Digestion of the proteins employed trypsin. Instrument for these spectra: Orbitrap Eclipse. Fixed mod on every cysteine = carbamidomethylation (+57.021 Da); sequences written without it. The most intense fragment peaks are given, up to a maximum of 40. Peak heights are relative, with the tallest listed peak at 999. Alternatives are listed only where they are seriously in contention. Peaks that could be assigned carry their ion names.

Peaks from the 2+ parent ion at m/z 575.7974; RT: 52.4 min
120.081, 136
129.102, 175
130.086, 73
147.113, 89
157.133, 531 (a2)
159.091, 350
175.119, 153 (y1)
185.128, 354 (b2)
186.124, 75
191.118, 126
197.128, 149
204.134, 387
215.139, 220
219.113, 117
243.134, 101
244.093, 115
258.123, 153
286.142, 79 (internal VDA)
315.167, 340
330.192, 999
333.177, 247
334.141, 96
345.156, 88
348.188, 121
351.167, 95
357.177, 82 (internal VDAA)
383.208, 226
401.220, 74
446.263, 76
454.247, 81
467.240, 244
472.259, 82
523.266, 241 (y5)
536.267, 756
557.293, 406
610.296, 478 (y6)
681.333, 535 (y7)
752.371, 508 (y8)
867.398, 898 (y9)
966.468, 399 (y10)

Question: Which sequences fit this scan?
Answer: ALVDAASGYAGR
P(correct): 99%

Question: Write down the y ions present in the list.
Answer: y1, y5, y6, y7, y8, y9 and y10.

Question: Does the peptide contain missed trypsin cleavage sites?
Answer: It has none.

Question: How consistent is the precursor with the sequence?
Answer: Calculated m/z: 575.7962; error: +2.1 ppm.